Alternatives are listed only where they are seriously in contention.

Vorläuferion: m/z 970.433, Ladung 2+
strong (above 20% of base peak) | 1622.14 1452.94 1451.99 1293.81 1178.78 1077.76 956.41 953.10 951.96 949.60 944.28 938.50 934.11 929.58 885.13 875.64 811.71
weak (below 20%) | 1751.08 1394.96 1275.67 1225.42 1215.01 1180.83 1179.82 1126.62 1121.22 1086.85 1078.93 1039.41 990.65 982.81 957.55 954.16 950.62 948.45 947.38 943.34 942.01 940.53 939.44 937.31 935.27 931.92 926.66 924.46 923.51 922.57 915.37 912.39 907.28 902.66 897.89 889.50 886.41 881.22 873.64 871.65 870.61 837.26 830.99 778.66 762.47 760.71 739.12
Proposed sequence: W[+3.9949]QGLGTDTSDDQQDITR [high, 85%]
Mods: oxidation to kynurenine on W1 | Calculated mass: 1938.8555 Da | Share of listed intensity explained: 31% | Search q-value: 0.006 | Precursor neutral mass: 1938.851 Da | Order not fixed by the main ion series: W1-Q2, G3-L4, Q12-R17
Identified fragments: y6 760.71; b7 762.47; y15²⁺ 811.71; y7 875.64; y8 990.65; y9 1077.76; y9 iso1 1078.93; y10 1178.78; y10 iso1 1179.82; y11 1293.81; y12 1394.96; y13 1451.99; y13 iso1 1452.94; y15 1622.14

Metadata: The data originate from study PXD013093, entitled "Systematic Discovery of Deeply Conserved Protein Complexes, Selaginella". The sample was obtained from Selaginella moellendorffii. Conditions of this sample: run type: fraction series; material: green tissue; extract: native protein extract, size exclusion chromatography; fraction: SEC fraction 12. enzyme=trypsin. The data come from Orbitrap Fusion Lumos. Fragment masses are of low resolution, good to about 0.5 m/z.